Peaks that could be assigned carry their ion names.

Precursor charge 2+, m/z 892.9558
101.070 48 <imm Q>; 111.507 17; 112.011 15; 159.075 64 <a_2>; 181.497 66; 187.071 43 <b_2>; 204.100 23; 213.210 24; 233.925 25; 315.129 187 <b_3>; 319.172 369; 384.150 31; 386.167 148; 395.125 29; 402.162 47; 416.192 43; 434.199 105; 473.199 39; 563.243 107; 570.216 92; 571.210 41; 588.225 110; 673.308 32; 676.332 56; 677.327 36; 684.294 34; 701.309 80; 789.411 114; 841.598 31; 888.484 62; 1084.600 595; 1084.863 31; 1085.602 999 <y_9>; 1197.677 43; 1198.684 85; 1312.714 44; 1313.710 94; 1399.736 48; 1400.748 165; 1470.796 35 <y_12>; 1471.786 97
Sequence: GEQEKQEEQPKVEVK
Conf.: toss-up
Also possible: n/a

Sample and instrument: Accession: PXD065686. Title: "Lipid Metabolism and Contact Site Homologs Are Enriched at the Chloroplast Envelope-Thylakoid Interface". Material from Lathyrus oleraceus was analysed. Protease: trypsin. MS/MS acquired on Orbitrap Eclipse.